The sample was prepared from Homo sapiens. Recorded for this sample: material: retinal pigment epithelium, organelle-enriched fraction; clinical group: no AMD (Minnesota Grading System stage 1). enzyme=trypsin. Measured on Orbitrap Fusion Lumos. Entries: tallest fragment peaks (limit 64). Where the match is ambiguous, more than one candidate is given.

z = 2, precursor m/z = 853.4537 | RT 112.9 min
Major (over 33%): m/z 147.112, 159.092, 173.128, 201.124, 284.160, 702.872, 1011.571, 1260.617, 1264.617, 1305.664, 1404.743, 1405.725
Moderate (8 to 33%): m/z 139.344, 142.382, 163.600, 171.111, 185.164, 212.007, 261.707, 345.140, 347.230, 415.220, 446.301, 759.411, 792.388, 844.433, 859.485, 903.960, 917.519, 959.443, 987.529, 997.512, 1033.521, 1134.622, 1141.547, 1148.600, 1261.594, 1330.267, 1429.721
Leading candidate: STIVDC(cam)LKDLDVSIK 99%
Modified residues: carbamidomethylation on C6
Precursor mass error: -2.3 ppm
Cleavages seen: 7 of 14
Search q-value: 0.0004
Protein match: AP-1 complex subunit gamma-1 (AP1G1, O43747)
Explained peaks:
147.112 y1
284.160 b3-H2O
347.230 y3
415.220 int(LDVS)
446.301 y4
702.872 y12²⁺
759.411 y13²⁺
917.519 y8
1260.617 b11
1305.664 y11
1404.743 y12